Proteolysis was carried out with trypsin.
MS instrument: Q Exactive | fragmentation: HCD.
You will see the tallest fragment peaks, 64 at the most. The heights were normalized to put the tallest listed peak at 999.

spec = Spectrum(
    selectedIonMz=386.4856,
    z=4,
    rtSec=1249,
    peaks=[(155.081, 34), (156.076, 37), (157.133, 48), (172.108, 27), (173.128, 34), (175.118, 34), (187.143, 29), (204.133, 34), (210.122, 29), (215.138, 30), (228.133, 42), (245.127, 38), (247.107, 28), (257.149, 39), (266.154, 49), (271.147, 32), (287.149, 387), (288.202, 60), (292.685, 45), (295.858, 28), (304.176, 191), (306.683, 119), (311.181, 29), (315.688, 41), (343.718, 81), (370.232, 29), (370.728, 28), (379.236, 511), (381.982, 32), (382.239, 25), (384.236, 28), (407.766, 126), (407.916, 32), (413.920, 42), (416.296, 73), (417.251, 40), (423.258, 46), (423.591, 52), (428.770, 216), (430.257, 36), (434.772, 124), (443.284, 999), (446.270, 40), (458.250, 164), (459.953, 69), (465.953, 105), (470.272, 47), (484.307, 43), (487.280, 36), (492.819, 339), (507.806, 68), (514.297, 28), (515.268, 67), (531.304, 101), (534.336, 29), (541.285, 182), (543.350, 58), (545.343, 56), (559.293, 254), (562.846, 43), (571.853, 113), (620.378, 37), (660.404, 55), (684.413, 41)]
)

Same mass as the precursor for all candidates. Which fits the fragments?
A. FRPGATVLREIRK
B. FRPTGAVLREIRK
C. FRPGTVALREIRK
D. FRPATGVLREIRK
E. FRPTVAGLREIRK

FRPGTVALREIRK, option C.

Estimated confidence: 99%
Marked peaks: 416.296 -> y3; 545.343 -> y4; 407.766 -> y6++; 443.284 -> y7++; 295.858 -> y7+++; 492.819 -> y8++; 571.853 -> y10++; 620.378 -> y11++; 413.920 -> y11+++; 465.953 -> y12+++; 304.176 -> b2; 458.250 -> b4; 559.293 -> b5; 684.413 -> y5-NH3; 434.772 -> y7-NH3++; 484.307 -> y8-NH3++; 534.336 -> y9-H2O++; 562.846 -> y10-H2O++; 287.149 -> b2-NH3; 541.285 -> b5-H2O; 271.147 -> b5-H2O++; 430.257 -> a4; 531.304 -> a5; 381.982 -> p-H2O++++; 155.081 -> internal PG; 311.181 -> internal RPG; 470.272 -> internal ALRE